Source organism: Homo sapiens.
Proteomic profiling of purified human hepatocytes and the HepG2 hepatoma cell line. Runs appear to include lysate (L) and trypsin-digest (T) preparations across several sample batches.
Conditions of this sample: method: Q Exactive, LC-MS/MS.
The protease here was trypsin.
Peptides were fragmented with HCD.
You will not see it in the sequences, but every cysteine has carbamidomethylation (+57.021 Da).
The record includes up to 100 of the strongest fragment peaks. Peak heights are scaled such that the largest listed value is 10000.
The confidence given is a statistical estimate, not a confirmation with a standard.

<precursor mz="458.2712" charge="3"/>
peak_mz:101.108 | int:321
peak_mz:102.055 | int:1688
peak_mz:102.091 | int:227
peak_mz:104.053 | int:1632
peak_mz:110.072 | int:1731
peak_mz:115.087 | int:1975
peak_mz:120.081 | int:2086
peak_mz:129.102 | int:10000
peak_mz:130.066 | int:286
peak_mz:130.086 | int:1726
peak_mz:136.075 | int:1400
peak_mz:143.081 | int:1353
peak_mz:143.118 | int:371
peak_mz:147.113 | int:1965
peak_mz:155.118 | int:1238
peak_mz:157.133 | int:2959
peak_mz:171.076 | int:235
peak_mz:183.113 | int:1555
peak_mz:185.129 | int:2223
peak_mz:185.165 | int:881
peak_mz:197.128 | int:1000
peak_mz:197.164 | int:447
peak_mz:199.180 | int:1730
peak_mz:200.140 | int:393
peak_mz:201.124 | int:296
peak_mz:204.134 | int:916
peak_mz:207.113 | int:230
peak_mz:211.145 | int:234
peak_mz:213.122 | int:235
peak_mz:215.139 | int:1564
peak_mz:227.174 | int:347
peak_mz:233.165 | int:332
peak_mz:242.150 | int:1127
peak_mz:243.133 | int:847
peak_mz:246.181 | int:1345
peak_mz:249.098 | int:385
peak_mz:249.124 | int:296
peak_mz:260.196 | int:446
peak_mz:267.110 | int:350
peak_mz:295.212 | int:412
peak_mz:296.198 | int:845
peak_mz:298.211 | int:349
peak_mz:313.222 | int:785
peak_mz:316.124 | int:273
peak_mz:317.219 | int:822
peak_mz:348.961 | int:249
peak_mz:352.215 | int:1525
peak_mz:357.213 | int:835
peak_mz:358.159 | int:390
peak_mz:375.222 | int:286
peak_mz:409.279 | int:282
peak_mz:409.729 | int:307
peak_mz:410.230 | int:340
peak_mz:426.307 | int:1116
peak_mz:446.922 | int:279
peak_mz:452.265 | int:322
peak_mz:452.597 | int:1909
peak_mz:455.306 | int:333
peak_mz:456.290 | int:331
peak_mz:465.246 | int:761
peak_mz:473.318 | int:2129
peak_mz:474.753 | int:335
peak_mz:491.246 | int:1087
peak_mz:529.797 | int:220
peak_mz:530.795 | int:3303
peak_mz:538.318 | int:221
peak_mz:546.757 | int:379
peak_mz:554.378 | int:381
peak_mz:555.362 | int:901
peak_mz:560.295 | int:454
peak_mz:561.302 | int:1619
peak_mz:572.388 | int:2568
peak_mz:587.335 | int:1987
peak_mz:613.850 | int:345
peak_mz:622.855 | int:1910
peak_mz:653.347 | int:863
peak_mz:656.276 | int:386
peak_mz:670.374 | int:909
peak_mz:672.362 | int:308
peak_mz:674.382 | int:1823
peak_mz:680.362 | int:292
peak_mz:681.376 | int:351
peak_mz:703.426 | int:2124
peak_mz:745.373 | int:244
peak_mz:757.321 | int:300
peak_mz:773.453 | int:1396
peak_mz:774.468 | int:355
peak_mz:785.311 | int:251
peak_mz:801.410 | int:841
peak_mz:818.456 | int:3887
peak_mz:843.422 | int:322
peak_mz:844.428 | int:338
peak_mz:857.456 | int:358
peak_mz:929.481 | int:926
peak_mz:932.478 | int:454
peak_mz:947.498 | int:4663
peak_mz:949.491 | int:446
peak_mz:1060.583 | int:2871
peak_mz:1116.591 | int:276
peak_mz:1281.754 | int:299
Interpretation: KAILEDMVRLGK, probability 99%
Error: +0.7 ppm | Bonds covered: 11 of 11 | Precursor neutral mass: 1371.792 Da | Order not shown by the fragments: none
Identified fragments: 129.102 y1-H2O, 947.498 y8, 818.456 y7, 530.795 y9²⁺, 157.133 AI-CO internal, 1060.583 y9, 572.388 y5, 185.129 AI internal, 473.318 y4, 703.426 y6, 587.335 y10²⁺, 147.113 y1, 622.855 y11²⁺, 452.597 prec-NH3³⁺, 199.180 IL-CO internal, 130.086 y1-NH3, 102.055 immonium E, 104.053 immonium M, 215.139 LE-CO internal, 183.113 b2-NH3, 352.215 y6²⁺, 426.307 b4, 929.481 y8-H2O, 204.134 y2, 670.374 b6, 555.362 y5-NH3, 653.347 b6-NH3, 243.133 LE internal, 296.198 b3-NH3, 801.410 b7, 317.219 y3, 313.222 b3, 465.246 y8-H2O²⁺, 295.212 b3-H2O, 200.140 b2, 358.159 LED internal, 298.211 AIL internal, 227.174 IL internal, 613.850 b11²⁺, 455.306 y4-H2O, 456.290 y4-NH3, 452.265 prec-H2O³⁺, 101.108 a1, 409.729 y7²⁺, 409.279 b4-NH3, 538.318 b5-NH3